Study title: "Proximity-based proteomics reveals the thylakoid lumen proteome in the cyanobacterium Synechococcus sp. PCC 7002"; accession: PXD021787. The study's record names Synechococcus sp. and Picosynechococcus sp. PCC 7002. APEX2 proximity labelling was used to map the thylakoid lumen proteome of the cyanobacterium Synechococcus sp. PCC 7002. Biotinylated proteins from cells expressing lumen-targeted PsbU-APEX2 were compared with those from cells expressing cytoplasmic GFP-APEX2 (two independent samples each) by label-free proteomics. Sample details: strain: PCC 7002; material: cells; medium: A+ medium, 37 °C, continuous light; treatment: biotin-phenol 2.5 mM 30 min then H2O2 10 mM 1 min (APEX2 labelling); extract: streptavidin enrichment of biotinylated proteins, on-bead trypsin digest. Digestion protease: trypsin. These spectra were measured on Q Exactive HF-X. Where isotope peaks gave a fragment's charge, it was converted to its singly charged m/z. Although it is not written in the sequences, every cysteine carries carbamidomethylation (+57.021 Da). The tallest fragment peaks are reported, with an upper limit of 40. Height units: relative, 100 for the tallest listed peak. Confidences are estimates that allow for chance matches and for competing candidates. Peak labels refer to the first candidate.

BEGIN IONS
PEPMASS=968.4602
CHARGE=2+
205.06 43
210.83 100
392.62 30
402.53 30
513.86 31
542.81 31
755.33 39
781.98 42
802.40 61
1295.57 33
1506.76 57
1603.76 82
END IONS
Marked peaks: 1506.76 [y13], 1603.76 [y14], 802.40 [y14^2+], 205.06 [b2], 755.33 [b7]
Assignment: GM(ox)QPPIDETFTAEAEKR (confidence 90%)
Molecular formula: C82H130N22O30S
Precursor mass error: +0.8 ppm
Cleavages seen: 4 of 16
Measured neutral mass: 1934.906 Da
Residues the ladder does not order: G1-M2, P5-D7, E8-R17